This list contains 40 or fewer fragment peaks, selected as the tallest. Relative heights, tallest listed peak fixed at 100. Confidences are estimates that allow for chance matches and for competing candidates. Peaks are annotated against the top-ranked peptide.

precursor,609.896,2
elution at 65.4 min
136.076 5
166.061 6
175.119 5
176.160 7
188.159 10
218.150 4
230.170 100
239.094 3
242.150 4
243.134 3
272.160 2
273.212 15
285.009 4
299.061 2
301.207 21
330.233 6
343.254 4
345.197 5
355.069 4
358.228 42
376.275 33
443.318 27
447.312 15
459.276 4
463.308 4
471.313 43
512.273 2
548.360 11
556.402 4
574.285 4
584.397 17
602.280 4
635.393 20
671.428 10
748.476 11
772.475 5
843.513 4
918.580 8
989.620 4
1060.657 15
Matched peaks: [(376.28, "y1 +K[TMT6plex]"), (447.31, "y2 +A"), (548.36, "y3 +T"), (635.39, "y4 +S"), (748.48, "y5 +I"), (918.58, "y7 +GI"), (301.21, "b1 +[TMT6plex]-A"), (358.23, "b2 +G"), (471.31, "b3 +I"), (584.40, "b4 +I"), (671.43, "b5 +S"), (772.48, "b6 +T"), (843.51, "b7 +A"), (273.21, "a1"), (330.23, "a2"), (443.32, "a3"), (556.40, "a4"), (230.17, "whole tag")]
Leading candidate: [TMT6plex]-AGIISTAK[TMT6plex], probability 0.99
Modifications: a TMT 6/10/11-plex tag on the N-terminus and a TMT 6/10/11-plex tag on K8
Chemical formula: C49[13C]8H101N11[15N]2O15
Monoisotopic mass: 1217.7749 Da
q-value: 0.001
Residues whose order the peaks leave open: none

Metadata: Digested with trypsin. These are HCD spectra acquired on Q Exactive.